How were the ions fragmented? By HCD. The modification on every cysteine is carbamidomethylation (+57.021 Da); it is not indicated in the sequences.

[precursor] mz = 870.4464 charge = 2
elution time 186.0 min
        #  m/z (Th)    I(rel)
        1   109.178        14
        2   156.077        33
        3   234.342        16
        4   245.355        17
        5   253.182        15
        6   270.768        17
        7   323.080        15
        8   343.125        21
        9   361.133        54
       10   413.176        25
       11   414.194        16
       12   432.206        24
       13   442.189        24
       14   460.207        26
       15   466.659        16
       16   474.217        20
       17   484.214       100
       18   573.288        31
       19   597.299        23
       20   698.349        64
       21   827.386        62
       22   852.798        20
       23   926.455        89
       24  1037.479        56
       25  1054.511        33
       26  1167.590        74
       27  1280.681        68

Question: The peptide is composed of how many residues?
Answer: It has 16 residues.

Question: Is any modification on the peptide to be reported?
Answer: No, none.

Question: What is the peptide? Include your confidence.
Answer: GTSDVLLQVETIAQEH - 99%

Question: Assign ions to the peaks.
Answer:
y1: 156.077
b4-H2O: 343.125
b4: 361.133
y3: 413.176
a5: 432.206
b5-H2O: 442.189
b5: 460.207
y4: 484.214
b6: 573.288
y5: 597.299
y6: 698.349
y7: 827.386
y8: 926.455
y9-NH3: 1037.479
y9: 1054.511
y10: 1167.590
y11: 1280.681

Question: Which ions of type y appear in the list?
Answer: y1, y3, y4, y5, y6, y7, y8, y9, y10 and y11.